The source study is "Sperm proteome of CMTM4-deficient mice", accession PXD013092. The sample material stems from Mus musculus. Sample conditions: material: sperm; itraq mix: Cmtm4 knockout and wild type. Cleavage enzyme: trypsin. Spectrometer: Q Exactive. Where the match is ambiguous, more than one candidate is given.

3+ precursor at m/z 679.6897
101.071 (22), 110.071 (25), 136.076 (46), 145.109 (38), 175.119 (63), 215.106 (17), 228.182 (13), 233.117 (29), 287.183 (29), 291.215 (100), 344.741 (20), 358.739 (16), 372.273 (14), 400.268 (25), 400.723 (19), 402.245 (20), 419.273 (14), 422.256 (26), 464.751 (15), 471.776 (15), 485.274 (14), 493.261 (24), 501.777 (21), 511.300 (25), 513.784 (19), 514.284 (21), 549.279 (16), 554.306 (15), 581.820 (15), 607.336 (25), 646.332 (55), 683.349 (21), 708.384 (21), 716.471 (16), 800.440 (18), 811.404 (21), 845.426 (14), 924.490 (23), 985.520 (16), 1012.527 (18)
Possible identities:
* [+144.1021]-RLQEEQGQLQEELHR - 99%
Mods: an iTRAQ 4-plex tag on the N-terminus | Elemental formula: C82[13C]3H141N28[15N]O29 | Precursor mass error: -2.4 ppm | Intensity explained: 32% | Source protein: Coiled-coil domain-containing protein 136 (Ccdc136, Q3TVA9) | Residues: 571-585 | Observed mass: 2036.047 Da
Marked peaks: {"101.07": "immonium Q", "110.07": "immonium H", "145.11": "cleaved tag", "175.12": "y1", "400.72": "b5^2+", "464.75": "b6^2+", "493.26": "b7^2+", "554.31": "y4", "683.35": "y5", "800.44": "b5", "811.40": "y6", "924.49": "y7", "985.52": "b7"}